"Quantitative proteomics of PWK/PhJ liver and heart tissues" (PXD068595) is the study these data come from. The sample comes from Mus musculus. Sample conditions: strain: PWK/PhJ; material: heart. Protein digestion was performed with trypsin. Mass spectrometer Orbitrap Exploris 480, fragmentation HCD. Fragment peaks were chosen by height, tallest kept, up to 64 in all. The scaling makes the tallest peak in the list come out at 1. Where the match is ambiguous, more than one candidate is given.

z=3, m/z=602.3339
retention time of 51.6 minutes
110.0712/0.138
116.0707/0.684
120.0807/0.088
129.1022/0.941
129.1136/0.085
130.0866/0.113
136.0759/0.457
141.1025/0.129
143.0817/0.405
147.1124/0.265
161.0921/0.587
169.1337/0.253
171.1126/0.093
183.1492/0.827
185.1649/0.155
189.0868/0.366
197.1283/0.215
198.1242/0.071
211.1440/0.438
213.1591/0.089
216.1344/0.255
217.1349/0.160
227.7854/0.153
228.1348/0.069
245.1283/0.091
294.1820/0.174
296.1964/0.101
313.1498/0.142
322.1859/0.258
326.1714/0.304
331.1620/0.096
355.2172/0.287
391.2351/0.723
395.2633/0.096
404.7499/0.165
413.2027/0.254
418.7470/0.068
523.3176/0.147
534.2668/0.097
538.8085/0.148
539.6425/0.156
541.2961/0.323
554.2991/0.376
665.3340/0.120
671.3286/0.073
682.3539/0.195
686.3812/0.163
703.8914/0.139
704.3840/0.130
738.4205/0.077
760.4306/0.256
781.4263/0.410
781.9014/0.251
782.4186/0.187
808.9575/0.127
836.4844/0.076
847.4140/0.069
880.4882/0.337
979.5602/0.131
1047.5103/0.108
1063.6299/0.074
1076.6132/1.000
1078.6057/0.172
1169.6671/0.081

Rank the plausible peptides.
STPLDSKPVVVQYPFK, probability 99%

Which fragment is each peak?
* 1076.6132 = y9
* 129.1022 = y1-H2O
* 391.2351 = y3
* 161.0921 = a2
* 136.0759 = imm(Y)
* 781.4263 = y6
* 554.2991 = y4
* 189.0868 = b2
* 880.4882 = y7
* 541.2961 = internal PLDSK
* 326.1714 = internal PLD
* 147.1124 = y1
* 760.4306 = y13++
* 413.2027 = internal PLDS
* 682.3539 = y5
* 294.1820 = y2
* 539.6425 = y14+++
* 538.8085 = y9++
* 313.1498 = internal DSK-H2O
* 703.8914 = y12++
* 979.5602 = y8
* 808.9575 = y14++
* 665.3340 = y5-NH3
* 130.0866 = y1-NH3
* 296.1964 = internal PVV
* 395.2633 = internal PVVV
* 331.1620 = internal DSK
* 120.0807 = imm(F)